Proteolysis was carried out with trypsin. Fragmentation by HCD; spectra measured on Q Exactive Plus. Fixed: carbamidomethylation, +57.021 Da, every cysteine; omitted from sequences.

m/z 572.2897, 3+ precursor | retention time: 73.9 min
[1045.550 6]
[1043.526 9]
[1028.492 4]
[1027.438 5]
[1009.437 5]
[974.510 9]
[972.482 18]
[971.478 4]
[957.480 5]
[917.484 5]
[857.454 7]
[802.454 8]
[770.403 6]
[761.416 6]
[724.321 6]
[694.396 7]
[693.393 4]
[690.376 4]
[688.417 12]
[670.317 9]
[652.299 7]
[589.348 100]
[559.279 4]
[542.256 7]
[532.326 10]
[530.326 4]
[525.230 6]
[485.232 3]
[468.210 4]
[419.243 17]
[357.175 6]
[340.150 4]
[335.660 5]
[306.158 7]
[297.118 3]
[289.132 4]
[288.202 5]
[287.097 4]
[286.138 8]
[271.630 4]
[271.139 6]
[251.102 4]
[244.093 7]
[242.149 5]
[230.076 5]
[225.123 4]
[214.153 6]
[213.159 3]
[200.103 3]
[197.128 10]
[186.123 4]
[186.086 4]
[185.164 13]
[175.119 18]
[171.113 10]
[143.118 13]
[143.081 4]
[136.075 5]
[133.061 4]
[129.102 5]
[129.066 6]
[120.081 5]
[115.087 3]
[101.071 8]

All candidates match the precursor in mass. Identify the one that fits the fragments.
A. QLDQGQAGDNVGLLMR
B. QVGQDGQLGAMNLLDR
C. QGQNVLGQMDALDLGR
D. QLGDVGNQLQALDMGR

QLDQGQAGDNVGLLMR, option A.

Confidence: very high, 99%
Peaks accounted for: 101.071 -> a1, 129.066 -> int AG, 143.118 -> int GL-CO, 171.113 -> int GL, 175.119 -> y1, 186.086 -> int QG, 200.103 -> int QA, 214.153 -> a2, 225.123 -> b2-NH3, 230.076 -> int DN, 242.149 -> b2, 244.093 -> int DQ, 271.139 -> int NVG, 287.097 -> int GDN, 289.132 -> y2-NH3, 306.158 -> y2, 340.150 -> b3-NH3, 357.175 -> b3, 419.243 -> y3, 468.210 -> b4-NH3, 485.232 -> b4, 525.230 -> b5-NH3, 532.326 -> y4, 542.256 -> b5, 589.348 -> y5, 652.299 -> b6-H2O, 670.317 -> b6, 688.417 -> y6, 724.321 -> b7-NH3, 802.454 -> y7, 917.484 -> y8, 957.480 -> y9-NH3, 974.510 -> y9, 1009.437 -> b10-H2O, 1027.438 -> b10, 1045.550 -> y10